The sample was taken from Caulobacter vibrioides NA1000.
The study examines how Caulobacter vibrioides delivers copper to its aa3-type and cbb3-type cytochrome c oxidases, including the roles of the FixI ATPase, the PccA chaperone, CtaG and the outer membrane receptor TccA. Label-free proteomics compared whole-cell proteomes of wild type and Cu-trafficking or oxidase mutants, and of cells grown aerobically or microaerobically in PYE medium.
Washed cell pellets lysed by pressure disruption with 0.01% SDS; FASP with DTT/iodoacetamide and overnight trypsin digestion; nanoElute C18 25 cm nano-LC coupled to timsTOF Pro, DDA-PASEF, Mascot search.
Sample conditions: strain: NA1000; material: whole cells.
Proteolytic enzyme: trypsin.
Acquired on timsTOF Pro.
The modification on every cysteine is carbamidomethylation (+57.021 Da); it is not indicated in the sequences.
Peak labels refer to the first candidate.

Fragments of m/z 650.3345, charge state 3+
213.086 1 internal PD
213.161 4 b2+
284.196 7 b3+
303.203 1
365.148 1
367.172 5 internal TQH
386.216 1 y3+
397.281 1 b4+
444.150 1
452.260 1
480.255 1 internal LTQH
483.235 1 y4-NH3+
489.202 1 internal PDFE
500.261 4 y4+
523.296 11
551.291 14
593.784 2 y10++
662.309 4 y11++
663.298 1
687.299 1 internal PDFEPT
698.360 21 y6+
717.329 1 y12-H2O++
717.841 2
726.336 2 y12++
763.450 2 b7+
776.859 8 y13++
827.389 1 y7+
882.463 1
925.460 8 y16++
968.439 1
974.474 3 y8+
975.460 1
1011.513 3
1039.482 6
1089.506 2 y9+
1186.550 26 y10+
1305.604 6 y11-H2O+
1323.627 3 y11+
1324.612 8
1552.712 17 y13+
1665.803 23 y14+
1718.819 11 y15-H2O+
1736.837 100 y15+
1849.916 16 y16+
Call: VIALTQHPDFEPTNPNR
Match confidence: 99%
Mods: none
Calculated monoisotopic mass: 1947.9803 Da
Share of listed intensity explained: 84%
Bond coverage: 13 of 16
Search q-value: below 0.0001